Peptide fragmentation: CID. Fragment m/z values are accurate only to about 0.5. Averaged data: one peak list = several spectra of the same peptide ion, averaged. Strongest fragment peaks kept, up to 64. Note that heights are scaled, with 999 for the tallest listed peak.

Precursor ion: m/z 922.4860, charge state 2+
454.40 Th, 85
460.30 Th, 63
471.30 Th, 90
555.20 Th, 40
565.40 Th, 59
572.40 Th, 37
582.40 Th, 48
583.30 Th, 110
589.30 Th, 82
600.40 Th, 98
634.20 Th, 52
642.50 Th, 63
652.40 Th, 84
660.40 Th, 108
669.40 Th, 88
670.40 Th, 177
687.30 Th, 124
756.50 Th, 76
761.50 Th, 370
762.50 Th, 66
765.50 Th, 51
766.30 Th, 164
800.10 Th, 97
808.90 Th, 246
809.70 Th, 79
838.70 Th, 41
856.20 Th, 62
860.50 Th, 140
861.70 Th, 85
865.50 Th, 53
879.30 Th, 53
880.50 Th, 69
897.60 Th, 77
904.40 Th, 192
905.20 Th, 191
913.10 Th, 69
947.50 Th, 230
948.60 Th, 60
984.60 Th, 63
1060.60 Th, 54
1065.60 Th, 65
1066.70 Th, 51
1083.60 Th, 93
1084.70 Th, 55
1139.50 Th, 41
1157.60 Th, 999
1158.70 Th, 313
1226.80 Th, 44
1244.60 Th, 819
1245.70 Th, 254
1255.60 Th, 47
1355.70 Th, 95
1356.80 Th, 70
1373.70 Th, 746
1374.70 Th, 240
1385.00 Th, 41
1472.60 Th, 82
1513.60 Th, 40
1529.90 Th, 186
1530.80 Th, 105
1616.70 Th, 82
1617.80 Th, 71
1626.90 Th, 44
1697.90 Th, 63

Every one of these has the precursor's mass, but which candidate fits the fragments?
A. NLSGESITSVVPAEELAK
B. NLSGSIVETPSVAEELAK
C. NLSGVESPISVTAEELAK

NLSGVESPISVTAEELAK, option C. The counts of b and y ions that match are 16 for A, 16 for B and 27 for C.

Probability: 99%
Peak identities: 454.40 b5-NH3; 460.30 y4; 471.30 b5; 582.40 b6-H2O; 583.30 b6-NH3; 589.30 y5; 600.40 b6; 642.50 y6-H2O; 660.40 y6; 669.40 b7-H2O; 670.40 b7-NH3; 687.30 b7; 761.50 y7; 762.50 y7 isotope; 765.50 y15++; 766.30 b8-H2O; 800.10 y16-H2O++; 808.90 y16++; 860.50 y8; 865.50 y17++; 880.50 b9-NH3; 897.60 b9; 947.50 y9; 948.60 y9 isotope; 984.60 b10; 1060.60 y10; 1065.60 b11-H2O; 1083.60 b11; 1084.70 b11 isotope; 1157.60 y11; 1158.70 y11 isotope; 1226.80 y12-H2O; 1244.60 y12; 1245.70 y12 isotope; 1255.60 b13; 1355.70 y13-H2O; 1373.70 y13; 1374.70 y13 isotope; 1472.60 y14; 1513.60 b15; 1529.90 y15; 1530.80 y15 isotope; 1616.70 y16; 1617.80 y16 isotope; 1626.90 b16; 1697.90 b17